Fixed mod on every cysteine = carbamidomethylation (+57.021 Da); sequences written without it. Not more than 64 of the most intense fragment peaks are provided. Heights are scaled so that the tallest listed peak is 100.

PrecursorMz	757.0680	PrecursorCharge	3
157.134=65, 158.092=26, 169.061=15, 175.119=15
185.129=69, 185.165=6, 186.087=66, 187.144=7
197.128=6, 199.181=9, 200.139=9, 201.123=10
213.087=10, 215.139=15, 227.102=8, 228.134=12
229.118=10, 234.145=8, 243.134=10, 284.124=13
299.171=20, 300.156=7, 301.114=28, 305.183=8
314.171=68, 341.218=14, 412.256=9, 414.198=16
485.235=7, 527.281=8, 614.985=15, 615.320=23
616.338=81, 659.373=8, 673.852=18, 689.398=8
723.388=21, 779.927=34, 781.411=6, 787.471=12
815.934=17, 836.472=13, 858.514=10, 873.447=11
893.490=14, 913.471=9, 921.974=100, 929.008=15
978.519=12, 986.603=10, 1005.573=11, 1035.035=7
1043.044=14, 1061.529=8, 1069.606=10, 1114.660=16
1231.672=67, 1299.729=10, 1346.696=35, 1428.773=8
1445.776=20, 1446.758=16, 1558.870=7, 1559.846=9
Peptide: AIELPN(deam)AMENAGAALIREVASK
Estimated confidence: 99%
Mods: deamidation on N6
Formula: C97H165N27O33S
Theoretical neutral mass: 2268.1784 Da
Bond coverage: 12 of 21
Peak assignments: 157.134 a2, 185.129 b2, 234.145 y2, 284.124 internal PN(deam)A, 300.156 internal EVA, 305.183 y3, 314.171 b3, 689.398 y6, 815.934 y16 2+, 873.447 y17 2+, 913.471 y18-NH3 2+, 921.974 y18 2+, 978.519 y19 2+, 986.603 y9, 1043.044 y20 2+, 1114.660 y11, 1299.729 y13, 1428.773 y14

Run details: Proteins were subjected to digestion with trypsin. Recorded on Q Exactive HF.